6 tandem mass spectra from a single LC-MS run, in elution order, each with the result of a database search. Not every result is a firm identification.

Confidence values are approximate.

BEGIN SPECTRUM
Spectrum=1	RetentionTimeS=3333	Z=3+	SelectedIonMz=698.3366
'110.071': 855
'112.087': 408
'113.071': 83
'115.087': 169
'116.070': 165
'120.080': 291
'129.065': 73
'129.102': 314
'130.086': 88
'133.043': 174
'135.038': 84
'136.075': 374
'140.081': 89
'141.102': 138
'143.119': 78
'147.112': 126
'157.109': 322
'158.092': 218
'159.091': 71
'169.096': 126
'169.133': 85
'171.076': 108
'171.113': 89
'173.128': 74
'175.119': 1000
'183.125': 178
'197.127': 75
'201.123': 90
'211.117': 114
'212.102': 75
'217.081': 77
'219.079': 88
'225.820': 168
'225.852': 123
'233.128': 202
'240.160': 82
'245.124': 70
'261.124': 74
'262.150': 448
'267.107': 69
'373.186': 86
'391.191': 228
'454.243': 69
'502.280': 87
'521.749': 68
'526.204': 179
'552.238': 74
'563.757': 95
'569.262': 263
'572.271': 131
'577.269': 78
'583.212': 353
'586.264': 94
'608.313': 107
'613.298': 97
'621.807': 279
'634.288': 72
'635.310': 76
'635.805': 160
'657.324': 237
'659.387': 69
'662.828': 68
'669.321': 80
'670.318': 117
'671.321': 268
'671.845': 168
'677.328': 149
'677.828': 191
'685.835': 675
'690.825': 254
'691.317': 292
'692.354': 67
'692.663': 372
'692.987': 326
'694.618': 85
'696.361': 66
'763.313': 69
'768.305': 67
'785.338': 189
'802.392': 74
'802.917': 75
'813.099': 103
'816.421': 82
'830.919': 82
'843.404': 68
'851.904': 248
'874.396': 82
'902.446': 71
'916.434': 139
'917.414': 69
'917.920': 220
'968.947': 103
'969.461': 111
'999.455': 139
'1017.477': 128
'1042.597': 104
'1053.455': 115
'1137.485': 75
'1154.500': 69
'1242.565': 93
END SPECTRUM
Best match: RAFLQAILEHEEQDESR, carrying a sodium ion in place of a proton (+21.982 Da) at an undetermined site (prob. 0.30)
Matched peaks: {"175.119": "y1", "262.150": "y2", "391.191": "y3", "634.288": "y5", "763.313": "y6", "526.204": "y8^2", "968.947": "y16^2", "1042.597": "b9", "851.904": "b14^2", "916.434": "b15^2", "157.109": "y1-H2O", "158.092": "y1-NH3", "245.124": "y2-NH3", "373.186": "y3-H2O", "211.117": "b2-NH3", "657.324": "b11-NH3^2", "843.404": "b14-NH3^2", "692.663": "precursor-NH3^3", "110.071": "imm. H", "112.087": "imm. R-NH3", "120.080": "imm. F"}

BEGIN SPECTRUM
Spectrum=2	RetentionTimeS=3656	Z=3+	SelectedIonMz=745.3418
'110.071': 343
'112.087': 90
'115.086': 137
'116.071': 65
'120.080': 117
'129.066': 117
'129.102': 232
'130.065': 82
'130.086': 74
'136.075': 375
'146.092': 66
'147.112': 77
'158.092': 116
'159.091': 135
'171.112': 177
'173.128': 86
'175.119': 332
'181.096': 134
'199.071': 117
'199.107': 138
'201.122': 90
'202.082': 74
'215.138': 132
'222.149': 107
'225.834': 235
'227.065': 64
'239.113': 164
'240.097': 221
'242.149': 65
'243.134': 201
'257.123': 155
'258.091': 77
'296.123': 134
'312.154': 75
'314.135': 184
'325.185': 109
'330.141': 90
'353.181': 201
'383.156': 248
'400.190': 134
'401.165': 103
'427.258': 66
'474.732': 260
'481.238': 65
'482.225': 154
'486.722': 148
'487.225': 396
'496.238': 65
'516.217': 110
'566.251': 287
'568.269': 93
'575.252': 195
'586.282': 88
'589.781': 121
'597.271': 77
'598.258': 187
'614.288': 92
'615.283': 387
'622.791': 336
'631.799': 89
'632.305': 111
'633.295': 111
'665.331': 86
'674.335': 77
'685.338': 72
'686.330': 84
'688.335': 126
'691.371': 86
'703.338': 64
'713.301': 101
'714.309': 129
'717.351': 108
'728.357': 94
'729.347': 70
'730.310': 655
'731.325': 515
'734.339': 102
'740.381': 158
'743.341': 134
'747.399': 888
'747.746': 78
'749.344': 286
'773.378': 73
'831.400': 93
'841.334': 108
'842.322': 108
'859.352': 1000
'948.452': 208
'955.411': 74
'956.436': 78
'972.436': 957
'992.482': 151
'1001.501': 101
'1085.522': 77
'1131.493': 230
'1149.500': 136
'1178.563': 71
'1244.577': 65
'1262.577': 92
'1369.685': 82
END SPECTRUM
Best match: QQIESYPTDSILEDQSD[-18.0106]QR (prob. 0.80); alternatively QQIESYPTDSILEDQS[-18.0106]DQR (prob. 0.05)
Source protein: SWI/SNF-related matrix-associated actin-dependent regulator of chromatin subfamily B member 1 (SMARCB1, Q12824) | Position in protein: 243-261 | Species: Homo sapiens
Matched peaks under the best match: {"175.119": "y1", "400.190": "y3", "487.225": "y4", "615.283": "y5", "730.310": "y6", "859.352": "y7", "972.436": "y8", "486.722": "y8^2", "1085.522": "y9", "743.341": "y13^2", "257.123": "b2", "586.282": "b5", "749.344": "b6", "1149.500": "b10", "1262.577": "b11", "158.092": "y1-NH3", "597.271": "y5-H2O", "598.258": "y5-NH3", "841.334": "y7-H2O", "842.322": "y7-NH3", "955.411": "y8-NH3", "734.339": "y13-H2O^2", "239.113": "b2-H2O", "240.097": "b2-NH3", "353.181": "b3-NH3", "481.238": "b4-H2O", "482.225": "b4-NH3", "568.269": "b5-H2O", "1131.493": "b10-H2O", "1244.577": "b11-H2O", "171.112": "int(PT-CO)", "173.128": "int(SI-CO)", "181.096": "int(PT-H2O)", "199.107": "int(PT)", "201.122": "int(SI)", "215.138": "int(IE-CO)", "242.149": "int(QI)", "243.134": "int(IE)", "296.123": "int(PTD-H2O)", "314.135": "int(PTD)", "401.165": "int(PTDS)", "112.087": "imm. R-NH3", "136.075": "imm. Y"}

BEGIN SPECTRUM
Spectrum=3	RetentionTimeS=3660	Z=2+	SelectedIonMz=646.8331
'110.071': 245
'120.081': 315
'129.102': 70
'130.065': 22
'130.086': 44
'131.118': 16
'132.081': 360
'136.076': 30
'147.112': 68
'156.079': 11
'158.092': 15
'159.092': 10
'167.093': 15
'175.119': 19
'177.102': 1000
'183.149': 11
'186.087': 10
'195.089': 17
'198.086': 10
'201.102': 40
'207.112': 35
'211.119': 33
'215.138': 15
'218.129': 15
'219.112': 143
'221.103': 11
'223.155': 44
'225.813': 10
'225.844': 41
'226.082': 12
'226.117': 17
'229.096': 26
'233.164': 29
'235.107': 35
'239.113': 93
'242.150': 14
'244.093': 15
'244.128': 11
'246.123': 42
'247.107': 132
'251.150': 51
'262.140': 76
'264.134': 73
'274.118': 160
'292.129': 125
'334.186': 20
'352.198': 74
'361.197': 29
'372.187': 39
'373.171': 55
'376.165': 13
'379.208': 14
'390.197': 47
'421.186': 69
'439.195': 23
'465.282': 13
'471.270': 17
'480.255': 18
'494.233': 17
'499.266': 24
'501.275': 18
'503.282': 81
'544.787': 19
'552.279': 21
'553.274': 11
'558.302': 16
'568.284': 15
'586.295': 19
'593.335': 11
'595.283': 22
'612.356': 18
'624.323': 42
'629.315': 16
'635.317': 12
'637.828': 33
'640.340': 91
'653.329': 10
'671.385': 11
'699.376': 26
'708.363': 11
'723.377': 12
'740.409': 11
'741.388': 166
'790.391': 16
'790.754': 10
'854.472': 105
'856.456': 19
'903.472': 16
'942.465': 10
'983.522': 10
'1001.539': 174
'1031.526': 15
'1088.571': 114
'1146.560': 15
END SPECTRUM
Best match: [+57.0215]-FSFITHLQDK (prob. 0.75)
Matched peaks: {"147.112": "y1", "262.140": "y2", "390.197": "y3", "503.282": "y4", "640.340": "y5", "741.388": "y6", "854.472": "y7", "1001.539": "y8", "501.275": "y8^2", "1088.571": "y9", "544.787": "y9^2", "292.129": "b2", "439.195": "b3", "552.279": "b4", "653.329": "b5", "790.391": "b6", "903.472": "b7", "1031.526": "b8", "1146.560": "b9", "129.102": "y1-H2O", "130.086": "y1-NH3", "244.128": "y2-H2O", "372.187": "y3-H2O", "373.171": "y3-NH3", "723.377": "y6-H2O", "983.522": "y8-H2O", "274.118": "b2-H2O", "421.186": "b3-H2O", "635.317": "b5-H2O", "177.102": "a1", "264.134": "a2", "637.828": "precursor-H2O^2", "207.112": "int(SF-CO)", "211.119": "int(TH-CO)", "215.138": "int(IT)", "221.103": "int(TH-H2O)", "223.155": "int(HL-CO)", "235.107": "int(SF)", "239.113": "int(TH)", "242.150": "int(LQ)", "244.093": "int(QD)", "251.150": "int(HL)", "334.186": "int(ITH-H2O)", "352.198": "int(ITH)", "379.208": "int(HLQ)", "465.282": "int(ITHL)", "480.255": "int(THLQ)", "494.233": "int(HLQD)", "499.266": "int(FITH)", "110.071": "imm. H", "120.081": "imm. F"}

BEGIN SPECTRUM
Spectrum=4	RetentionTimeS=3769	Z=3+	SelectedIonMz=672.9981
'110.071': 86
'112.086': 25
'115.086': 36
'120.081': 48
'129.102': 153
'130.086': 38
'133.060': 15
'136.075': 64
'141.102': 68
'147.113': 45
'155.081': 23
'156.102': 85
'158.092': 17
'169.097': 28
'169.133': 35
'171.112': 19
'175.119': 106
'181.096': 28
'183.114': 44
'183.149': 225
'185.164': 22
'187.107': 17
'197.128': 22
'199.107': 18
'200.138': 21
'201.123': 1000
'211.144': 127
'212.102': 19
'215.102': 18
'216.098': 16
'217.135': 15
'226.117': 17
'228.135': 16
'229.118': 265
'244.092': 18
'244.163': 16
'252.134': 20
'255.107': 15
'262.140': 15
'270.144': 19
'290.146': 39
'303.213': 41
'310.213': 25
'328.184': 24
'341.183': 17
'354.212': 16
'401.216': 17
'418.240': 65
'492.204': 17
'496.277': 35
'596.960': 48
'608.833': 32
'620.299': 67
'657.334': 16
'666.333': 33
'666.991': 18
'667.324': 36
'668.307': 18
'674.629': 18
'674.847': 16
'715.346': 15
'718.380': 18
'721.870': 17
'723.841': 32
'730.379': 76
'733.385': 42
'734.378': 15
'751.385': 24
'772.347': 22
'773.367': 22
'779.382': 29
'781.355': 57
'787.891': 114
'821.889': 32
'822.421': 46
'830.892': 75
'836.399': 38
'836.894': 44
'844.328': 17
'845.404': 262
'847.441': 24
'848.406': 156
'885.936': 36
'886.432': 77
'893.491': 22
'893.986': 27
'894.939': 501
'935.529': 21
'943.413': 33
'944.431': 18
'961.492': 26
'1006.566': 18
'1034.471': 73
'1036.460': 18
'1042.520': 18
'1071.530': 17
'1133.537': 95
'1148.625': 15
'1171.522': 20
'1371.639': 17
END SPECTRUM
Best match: DIVDDNEVRDLISDRN[+0.9840]K (prob. 0.99)
Source protein: AT-rich interactive domain-containing protein 2 (ARID2, Q68CP9) | Position in protein: 239-255 | Species: Homo sapiens | Stretches of unproven order: D1-I2, N6-E7, V8-R9, S13-D14
Matched peaks: {"147.113": "y1", "262.140": "y2", "418.240": "y3", "620.299": "y5", "733.385": "y6", "961.492": "y8", "608.833": "y10^2", "730.379": "y12^2", "787.891": "y13^2", "845.404": "y14^2", "894.939": "y15^2", "596.960": "y15^3", "229.118": "b2", "328.184": "b3", "1171.522": "b10", "129.102": "y1-H2O", "130.086": "y1-NH3", "401.216": "y3-NH3", "721.870": "y12-NH3^2", "779.382": "y13-NH3^2", "836.399": "y14-H2O^2", "836.894": "y14-NH3^2", "885.936": "y15-H2O^2", "886.432": "y15-NH3^2", "201.123": "a2", "666.991": "precursor-H2O^3", "667.324": "precursor-NH3^3", "187.107": "int(VD-CO)", "215.102": "int(VD)", "216.098": "int(NE-CO)", "244.092": "int(NE)", "112.086": "imm. R-NH3"}

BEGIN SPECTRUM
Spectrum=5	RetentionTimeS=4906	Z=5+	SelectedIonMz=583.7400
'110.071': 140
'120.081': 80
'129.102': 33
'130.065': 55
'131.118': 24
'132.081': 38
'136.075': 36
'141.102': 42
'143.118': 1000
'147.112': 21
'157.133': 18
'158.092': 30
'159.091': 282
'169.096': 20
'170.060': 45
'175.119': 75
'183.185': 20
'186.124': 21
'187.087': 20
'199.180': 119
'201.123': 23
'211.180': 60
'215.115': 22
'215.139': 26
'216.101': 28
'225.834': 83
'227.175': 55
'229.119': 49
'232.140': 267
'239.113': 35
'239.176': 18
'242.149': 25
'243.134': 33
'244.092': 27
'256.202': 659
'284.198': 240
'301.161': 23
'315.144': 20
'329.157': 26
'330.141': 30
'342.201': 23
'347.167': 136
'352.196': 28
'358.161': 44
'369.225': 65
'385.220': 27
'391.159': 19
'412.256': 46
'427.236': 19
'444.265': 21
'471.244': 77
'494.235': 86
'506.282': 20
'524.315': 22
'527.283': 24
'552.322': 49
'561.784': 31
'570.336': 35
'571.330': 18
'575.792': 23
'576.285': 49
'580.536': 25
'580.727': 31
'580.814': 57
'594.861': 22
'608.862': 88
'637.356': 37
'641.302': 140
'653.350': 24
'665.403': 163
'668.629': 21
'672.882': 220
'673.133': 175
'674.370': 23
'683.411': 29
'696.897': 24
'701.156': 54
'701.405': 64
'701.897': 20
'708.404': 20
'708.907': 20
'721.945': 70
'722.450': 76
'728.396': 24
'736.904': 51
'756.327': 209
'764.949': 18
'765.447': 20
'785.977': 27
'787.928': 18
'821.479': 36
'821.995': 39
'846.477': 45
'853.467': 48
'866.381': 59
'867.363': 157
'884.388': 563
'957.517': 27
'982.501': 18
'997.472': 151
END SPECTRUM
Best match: LLGIHTQTRPVIIQALWQYIK[+57.0215]THK (prob. 0.70)
Matched peaks: {"147.112": "y1", "385.220": "y3", "570.336": "y4", "683.411": "y5", "846.477": "y6", "580.814": "y8^2", "637.356": "y9^2", "672.882": "y10^2", "736.904": "y11^2", "227.175": "b2", "284.198": "b3", "608.862": "b11^2", "665.403": "b12^2", "721.945": "b13^2", "785.977": "b14^2", "524.315": "b14^3", "129.102": "y1-H2O", "552.322": "y4-H2O", "957.517": "y7-NH3", "728.396": "y11-NH3^2", "199.180": "a2", "256.202": "a3", "352.196": "int(IHT)", "110.071": "imm. H", "136.075": "imm. Y", "159.091": "imm. W", "722.450": "b13^2 M+1"}

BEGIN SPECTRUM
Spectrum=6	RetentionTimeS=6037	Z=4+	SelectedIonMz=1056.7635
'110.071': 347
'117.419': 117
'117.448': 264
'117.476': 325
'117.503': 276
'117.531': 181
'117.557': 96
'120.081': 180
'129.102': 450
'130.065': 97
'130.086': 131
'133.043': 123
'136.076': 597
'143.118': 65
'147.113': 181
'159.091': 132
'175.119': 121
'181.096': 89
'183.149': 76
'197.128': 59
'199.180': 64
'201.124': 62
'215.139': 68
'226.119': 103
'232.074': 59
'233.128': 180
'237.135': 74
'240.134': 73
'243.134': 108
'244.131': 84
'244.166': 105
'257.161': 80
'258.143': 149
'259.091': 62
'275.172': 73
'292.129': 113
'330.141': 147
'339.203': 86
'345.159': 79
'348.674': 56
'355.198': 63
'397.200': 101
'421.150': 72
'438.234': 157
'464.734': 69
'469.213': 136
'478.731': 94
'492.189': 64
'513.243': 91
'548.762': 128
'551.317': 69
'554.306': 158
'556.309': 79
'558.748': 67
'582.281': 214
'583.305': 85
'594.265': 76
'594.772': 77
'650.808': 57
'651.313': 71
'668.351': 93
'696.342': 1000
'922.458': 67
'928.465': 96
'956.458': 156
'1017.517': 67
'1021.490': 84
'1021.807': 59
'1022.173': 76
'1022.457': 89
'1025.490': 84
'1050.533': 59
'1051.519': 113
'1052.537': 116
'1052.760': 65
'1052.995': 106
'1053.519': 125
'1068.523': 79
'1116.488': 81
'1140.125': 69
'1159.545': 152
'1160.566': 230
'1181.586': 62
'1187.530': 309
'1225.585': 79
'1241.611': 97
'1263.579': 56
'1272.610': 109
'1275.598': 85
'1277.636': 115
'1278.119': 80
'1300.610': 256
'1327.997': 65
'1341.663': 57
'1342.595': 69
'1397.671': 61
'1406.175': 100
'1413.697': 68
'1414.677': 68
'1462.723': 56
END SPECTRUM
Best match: RN[-17.0265]GTGINPYC[+57.0215]ALIEEAYGLDKIEFLQSHENQEIYQK (prob. 0.60); alternatively RNGTGIN[-17.0265]PYC[+57.0215]ALIEEAYGLDKIEFLQSHENQEIYQK (prob. 0.10)
Matched peaks under the best match: {"147.113": "y1", "275.172": "y2", "438.234": "y3", "551.317": "y4", "922.458": "y7", "1275.598": "y10", "1017.517": "y16^2", "1241.611": "y20^2", "1341.663": "y22^2", "1406.175": "y23^2", "1462.723": "y24^2", "469.213": "b5", "696.342": "b7", "348.674": "b7^2", "397.200": "b8^2", "956.458": "b9", "478.731": "b9^2", "1116.488": "b10", "558.748": "b10^2", "1187.530": "b11", "594.265": "b11^2", "1300.610": "b12", "650.808": "b12^2", "1413.697": "b13", "129.102": "y1-H2O", "130.086": "y1-NH3", "257.161": "y2-H2O", "258.143": "y2-NH3", "1397.671": "y23-NH3^2", "1272.610": "b23-NH3^2", "668.351": "a7", "928.465": "a9", "215.139": "int(IE-CO)", "232.074": "int(C[+57.0215]A)", "243.134": "int(IE)", "244.131": "int(DK)", "259.091": "int(EE)", "292.129": "int(YQ)", "345.159": "int(C[+57.0215]AL)", "421.150": "int(PYC[+57.0215])", "492.189": "int(PYC[+57.0215]A)", "110.071": "imm. H", "120.081": "imm. F", "133.043": "imm. C(cam)", "136.076": "imm. Y", "594.772": "b11^2 M+1", "651.313": "b12^2 M+1"}

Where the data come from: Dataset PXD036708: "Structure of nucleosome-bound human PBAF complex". Sample origin: Homo sapiens. Proteins were digested with trypsin. MS instrument: Q Exactive | fragmentation: HCD.